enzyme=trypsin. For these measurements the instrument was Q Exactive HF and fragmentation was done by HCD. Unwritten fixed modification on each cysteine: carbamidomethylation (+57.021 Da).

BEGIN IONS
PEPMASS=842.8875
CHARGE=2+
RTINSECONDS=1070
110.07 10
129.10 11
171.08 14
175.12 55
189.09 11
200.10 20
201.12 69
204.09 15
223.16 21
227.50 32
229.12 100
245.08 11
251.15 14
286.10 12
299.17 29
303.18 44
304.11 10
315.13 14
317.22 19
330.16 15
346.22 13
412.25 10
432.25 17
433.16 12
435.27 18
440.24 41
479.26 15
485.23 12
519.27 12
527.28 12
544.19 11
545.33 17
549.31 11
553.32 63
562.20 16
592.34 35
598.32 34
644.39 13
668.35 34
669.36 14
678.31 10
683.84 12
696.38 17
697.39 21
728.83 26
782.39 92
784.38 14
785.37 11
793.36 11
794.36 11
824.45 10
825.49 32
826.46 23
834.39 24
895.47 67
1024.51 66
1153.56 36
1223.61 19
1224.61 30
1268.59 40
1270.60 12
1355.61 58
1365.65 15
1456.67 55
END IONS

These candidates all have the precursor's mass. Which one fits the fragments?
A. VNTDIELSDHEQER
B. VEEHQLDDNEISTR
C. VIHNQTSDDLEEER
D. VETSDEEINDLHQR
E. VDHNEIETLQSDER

D fits best.

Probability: 0.99
Annotated peaks:
110.07,immonium H
171.08,internal TS-H2O
175.12,y1
189.09,internal TS
201.12,a2
223.16,internal LH-CO
229.12,b2
245.08,internal DE
251.15,internal LH
286.10,internal TSD-H2O
303.18,y2
304.11,internal TSD
330.16,b3
433.16,internal ETSD
440.24,y3
553.32,y4
668.35,y5
678.31,y11²⁺
728.83,y12²⁺
782.39,y6
793.36,y13²⁺
895.47,y7
1024.51,y8
1153.56,y9
1268.59,y10
1355.61,y11
1456.67,y12